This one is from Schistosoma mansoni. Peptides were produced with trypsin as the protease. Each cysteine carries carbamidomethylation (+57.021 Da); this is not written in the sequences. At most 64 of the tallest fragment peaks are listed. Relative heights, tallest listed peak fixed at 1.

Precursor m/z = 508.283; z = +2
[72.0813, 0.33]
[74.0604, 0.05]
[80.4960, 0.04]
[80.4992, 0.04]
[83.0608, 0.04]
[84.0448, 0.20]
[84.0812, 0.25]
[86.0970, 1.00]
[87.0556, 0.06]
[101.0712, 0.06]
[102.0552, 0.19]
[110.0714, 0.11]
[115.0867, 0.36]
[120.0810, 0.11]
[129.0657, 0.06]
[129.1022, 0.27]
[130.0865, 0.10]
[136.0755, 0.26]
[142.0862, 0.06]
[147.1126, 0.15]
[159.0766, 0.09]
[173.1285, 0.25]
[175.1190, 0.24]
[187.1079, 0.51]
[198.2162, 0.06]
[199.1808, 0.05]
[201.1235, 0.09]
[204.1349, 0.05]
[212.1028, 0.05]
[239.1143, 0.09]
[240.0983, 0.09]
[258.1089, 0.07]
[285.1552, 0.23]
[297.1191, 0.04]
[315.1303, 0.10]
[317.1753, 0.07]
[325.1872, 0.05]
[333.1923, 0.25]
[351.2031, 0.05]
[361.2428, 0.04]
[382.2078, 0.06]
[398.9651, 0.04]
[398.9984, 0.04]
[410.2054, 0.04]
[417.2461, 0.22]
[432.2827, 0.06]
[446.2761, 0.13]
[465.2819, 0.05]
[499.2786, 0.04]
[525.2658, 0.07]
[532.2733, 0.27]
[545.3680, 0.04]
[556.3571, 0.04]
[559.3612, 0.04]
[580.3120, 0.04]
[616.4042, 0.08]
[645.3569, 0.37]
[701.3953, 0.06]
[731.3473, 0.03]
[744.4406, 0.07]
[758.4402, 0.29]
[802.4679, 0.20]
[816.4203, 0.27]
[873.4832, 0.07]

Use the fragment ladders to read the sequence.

The precursor at m/z 508.283 with charge 2+ has a neutral mass of 1014.551 Da.

In the y series, reading runs from the C-terminus and begins at water plus a proton (19.018):
y1 147.1126: +128.0948 = K
y2 333.1923: +186.0797 = W
y3 446.2761: +113.0838 = L/I
y4 559.3612: +113.0851 = L/I
y6 744.4406: +185.0794 = a gap consistent with A + N, or G + Q
y7 873.4832: +129.0426 = E
Intact peptide (MH+) less the final y ion: 142.08 = possibly A + A

These steps get as far as (142.08 Da)E(185.0794 Da)LLWK, leaving the gaps open. L = Leu or Ile.

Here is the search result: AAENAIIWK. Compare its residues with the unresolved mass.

142.08: AA, 142.074 by calculation
185.0794: NA, 185.080 by calculation
Calculated mass 1014.550 Da; observed 1014.551 Da.

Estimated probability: 99%
Assignments: imm E-H2O = 84.0448; imm K-NH3 = 84.0812; imm L/I = 86.0970; imm N = 87.0556; imm E = 102.0552; a(2) = 115.0867; y(1)-H2O = 129.1022; y(1)-NH3 = 130.0865; y(1) = 147.1126; int AEN-H2O = 297.1191; int AEN = 315.1303; y(2) = 333.1923; y(3) = 446.2761; prec-H2O(2+) = 499.2786; y(4) = 559.3612; y(6) = 744.4406; y(7) = 873.4832